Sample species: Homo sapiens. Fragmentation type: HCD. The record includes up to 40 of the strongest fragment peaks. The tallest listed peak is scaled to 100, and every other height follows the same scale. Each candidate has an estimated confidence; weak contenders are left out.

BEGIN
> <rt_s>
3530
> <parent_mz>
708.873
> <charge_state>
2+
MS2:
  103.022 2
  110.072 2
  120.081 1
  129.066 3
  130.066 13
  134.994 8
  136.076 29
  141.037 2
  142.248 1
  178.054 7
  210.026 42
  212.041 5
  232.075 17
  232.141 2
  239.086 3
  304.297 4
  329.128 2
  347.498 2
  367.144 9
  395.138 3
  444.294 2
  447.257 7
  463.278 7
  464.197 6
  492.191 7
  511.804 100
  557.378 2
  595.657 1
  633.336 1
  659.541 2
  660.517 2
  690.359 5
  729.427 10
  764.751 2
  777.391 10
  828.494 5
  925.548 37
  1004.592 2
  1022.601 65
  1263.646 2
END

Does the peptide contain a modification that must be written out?
Yes. Modification(s): carbamidomethylation on C2.

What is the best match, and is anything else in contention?
#1 AC(cam)YPPVGDLLVGR (prob. 99%)

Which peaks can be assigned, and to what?
| m/z | ion |
|---|---|
| 136.076 | Y immonium |
| 232.075 | b_2 |
| 232.141 | y_2 |
| 367.144 | a_3 |
| 395.138 | b_3 |
| 444.294 | y_4 |
| 463.278 | y_9++ |
| 464.197 | a_4 |
| 492.191 | b_4 |
| 511.804 | y_10++ |
| 557.378 | y_5 |
| 729.427 | y_7 |
| 828.494 | y_8 |
| 925.548 | y_9 |
| 1004.592 | y_10-H2O |
| 1022.601 | y_10 |